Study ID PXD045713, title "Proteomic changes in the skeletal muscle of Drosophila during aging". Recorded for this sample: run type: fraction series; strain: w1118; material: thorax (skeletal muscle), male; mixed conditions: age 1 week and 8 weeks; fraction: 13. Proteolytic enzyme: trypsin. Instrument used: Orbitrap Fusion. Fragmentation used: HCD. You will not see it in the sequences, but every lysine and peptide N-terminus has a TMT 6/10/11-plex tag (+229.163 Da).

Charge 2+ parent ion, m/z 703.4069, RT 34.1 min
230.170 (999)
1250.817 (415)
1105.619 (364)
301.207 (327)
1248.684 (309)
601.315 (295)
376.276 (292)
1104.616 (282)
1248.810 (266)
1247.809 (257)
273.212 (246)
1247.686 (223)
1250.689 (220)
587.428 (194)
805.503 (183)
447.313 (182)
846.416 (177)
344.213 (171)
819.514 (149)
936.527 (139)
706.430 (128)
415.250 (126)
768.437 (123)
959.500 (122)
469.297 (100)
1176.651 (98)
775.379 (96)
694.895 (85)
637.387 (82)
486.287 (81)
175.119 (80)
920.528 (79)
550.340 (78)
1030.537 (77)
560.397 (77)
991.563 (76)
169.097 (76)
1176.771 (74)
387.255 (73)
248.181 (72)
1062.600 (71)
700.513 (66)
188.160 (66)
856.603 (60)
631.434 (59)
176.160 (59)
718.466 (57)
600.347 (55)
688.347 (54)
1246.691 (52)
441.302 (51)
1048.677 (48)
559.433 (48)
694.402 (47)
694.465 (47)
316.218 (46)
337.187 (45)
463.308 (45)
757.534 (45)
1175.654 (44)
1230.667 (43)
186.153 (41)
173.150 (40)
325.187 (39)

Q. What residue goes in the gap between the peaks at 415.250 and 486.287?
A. The observed gap, 71.037, agrees with the residue mass of alanine (A), 71.037.

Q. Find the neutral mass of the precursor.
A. The m/z less the proton mass (1.00728), all multiplied by 2, is 1404.799 Da.

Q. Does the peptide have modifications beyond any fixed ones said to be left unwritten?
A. None to report.

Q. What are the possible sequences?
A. NAADSSALAK
Reliability: 0.99
Close rivals: none

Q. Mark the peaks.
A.
230.170: cleaved tag
316.218: a1
344.213: b1
376.276: y1
387.255: a2
415.250: b2
447.313: y2
486.287: b3
560.397: y3
601.315: b4
631.434: y4
688.347: b5
694.402: prec-H2O++
694.895: prec-NH3++
718.466: y5
775.379: b6
805.503: y6
846.416: b7
920.528: y7
959.500: b8
991.563: y8
1030.537: b9
1062.600: y9
Looks chimeric with: APAPAPAPVQTR, 2+, precursor 702.91. Ions: y1 175.119, b3 469.297, y5 600.347, b5 637.387, y7 768.437, y9 936.527, y11 1104.616